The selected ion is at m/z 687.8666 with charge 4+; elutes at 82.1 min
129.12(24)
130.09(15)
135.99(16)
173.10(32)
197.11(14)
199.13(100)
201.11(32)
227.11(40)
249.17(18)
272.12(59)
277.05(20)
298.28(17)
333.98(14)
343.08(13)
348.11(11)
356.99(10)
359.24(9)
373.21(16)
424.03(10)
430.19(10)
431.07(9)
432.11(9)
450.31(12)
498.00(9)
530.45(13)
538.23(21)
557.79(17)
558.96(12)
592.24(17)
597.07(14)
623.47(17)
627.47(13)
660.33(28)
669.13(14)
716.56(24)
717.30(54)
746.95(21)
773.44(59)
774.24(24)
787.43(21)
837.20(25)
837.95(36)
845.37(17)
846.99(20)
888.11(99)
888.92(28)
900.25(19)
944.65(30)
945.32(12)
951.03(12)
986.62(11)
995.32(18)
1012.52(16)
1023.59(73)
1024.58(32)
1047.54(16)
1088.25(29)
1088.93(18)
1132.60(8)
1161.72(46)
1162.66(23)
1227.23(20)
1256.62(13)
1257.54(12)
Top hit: IIAEFEGTITQILEDSQRQKETAK
Probability correct: 99%
Formula: C119H198N32O42
Calculated monoisotopic mass: 2747.4341 Da
Error: +1.1 ppm
Bond coverage: 11 of 23
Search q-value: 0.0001
Measured neutral mass: 2747.437 Da
Stretches of unproven order: E6-G7, T10-Q11, E14-Q17, R18-K24
Explained peaks:
y11^2 660.33
y12^2 717.30
y13^2 773.44
y15^2 888.11
y16^2 944.65
y17^2 995.32
y19^2 1088.25
y20^2 1161.72
b2 227.11
b3 298.28
b17^2 945.32
y1-H2O 129.12
y2-NH3 201.11
y4-H2O 430.19
a2 199.13
a10 1047.54

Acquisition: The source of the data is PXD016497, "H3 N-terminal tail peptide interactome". Species of origin: Xenopus laevis. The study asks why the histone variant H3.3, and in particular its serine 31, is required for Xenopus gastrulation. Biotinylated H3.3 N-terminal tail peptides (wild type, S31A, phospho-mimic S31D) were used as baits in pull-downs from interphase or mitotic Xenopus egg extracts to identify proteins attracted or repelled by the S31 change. Sample details: material: egg extract; extract: biotinylated H3.3 N-terminal tail peptide pull-down, streptavidin beads. The proteins had been digested by trypsin. Data were collected with HCD fragmentation on Orbitrap Fusion. Low-resolution MS/MS; allow 0.5 m/z on fragment masses.